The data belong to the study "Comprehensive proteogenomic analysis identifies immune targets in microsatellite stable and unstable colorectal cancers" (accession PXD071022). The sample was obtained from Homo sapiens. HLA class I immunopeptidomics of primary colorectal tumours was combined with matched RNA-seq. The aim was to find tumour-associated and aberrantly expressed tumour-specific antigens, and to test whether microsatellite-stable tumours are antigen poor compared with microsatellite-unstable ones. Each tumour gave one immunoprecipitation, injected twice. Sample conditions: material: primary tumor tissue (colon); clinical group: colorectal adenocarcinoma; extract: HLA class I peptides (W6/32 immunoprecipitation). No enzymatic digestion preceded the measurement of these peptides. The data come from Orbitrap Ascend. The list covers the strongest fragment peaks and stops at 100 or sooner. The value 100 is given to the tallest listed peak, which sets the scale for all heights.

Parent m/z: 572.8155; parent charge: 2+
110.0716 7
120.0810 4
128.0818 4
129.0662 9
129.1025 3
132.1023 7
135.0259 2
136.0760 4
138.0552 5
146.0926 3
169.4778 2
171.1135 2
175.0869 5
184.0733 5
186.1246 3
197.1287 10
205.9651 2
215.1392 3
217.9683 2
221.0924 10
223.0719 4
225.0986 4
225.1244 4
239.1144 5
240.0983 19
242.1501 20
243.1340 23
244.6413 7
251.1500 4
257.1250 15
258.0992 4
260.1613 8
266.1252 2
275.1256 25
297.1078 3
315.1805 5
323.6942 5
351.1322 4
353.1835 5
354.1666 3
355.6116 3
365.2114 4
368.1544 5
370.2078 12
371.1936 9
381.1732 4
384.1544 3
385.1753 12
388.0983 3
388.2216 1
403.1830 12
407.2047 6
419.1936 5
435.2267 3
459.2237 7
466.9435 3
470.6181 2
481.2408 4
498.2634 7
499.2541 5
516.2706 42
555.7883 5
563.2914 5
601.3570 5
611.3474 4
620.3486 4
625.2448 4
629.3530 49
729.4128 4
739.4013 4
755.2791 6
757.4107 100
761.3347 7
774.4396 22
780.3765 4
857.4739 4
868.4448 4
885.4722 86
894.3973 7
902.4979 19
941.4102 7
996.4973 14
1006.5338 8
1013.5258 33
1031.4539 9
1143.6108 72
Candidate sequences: {"HHQILQQQI": "very high, 99%"}
Modified residues: none; Calculated mass: 1143.6149 Da; Intensity explained: 58%; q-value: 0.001; From protein: Serine/threonine-protein kinase SIK3 (SIK3, Q9Y2K2); Protein positions: 686-694; Taxon: Homo sapiens; Precursor neutral mass: 1143.616 Da; Residues the ladder does not order: none
Peak annotations: H immonium 110.0716 | y1 132.1023 | y2-H2O 242.1501 | y2-NH3 243.1340 | int(QQ) 257.1250 | y2 260.1613 | int(HQ) 266.1252 | b2 275.1256 | b5++ 315.1805 | b6-H2O++ 370.2078 | y3-NH3 371.1936 | b3-H2O 385.1753 | y3 388.2216 | b3 403.1830 | b4-H2O 498.2634 | y4-NH3 499.2541 | b4 516.2706 | a5 601.3570 | b5-H2O 611.3474 | b5 629.3530 | a6 729.4128 | b6-H2O 739.4013 | b6 757.4107 | a7 857.4739 | b7-NH3 868.4448 | b7 885.4722 | b8-NH3 996.4973 | b8 1013.5258